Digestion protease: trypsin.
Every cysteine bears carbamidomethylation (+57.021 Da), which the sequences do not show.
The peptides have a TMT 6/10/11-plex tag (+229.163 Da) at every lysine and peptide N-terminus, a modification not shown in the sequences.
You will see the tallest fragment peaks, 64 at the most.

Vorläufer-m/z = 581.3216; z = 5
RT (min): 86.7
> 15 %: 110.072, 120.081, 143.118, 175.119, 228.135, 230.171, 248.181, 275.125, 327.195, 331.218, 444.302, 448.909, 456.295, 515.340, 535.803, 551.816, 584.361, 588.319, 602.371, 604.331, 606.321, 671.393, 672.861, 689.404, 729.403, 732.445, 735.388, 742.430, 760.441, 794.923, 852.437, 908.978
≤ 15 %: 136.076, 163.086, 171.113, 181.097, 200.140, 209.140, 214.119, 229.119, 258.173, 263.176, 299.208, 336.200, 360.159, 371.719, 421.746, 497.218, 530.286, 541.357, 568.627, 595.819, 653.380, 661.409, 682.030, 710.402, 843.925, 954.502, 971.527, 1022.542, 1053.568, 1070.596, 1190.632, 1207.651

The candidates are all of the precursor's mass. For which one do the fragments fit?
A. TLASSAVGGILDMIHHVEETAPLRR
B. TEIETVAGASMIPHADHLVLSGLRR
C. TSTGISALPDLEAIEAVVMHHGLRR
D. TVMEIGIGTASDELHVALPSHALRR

Answer: A

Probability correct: 0.98
Peak labels: y1 +R (175.119), y4 +PLR (541.357), y7^2 +ETA (421.746), y8 +E (971.527), y9 +V (1070.596), y9^2 (535.803), y10 +H (1207.651), y10^2 (604.331), y11^2 +H (672.861), y11^3 (448.909), y12^2 +I (729.403), y13^2 +M (794.923), y13^3 (530.286), y14^2 +D (852.437), y14^3 (568.627), y15^2 +L (908.978), y15^3 (606.321), y18^2 +GGI (1022.542), y18^3 (682.030), b1 +T (331.218), b2 +L (444.302), b3 +A (515.340), b4 +S (602.371), b5 +S (689.404), b6 +A (760.441), y8-NH3 (954.502), y9-NH3 (1053.568), y10-NH3 (1190.632), y10-NH3^2 (595.819), y14-NH3^2 (843.925), b4-H2O (584.361), b5-H2O (671.393), b6-H2O (742.430), a5 (661.409), a6 (732.445), int(AV-CO) (143.118), int(AV) (171.113), int(VGG) (214.119), int(AVG) (228.135), int(LD) (229.119), int(HH) (275.125), int(LDM) (360.159), int(DMIH) (497.218), imm. H (110.072), cleaved tag (230.171)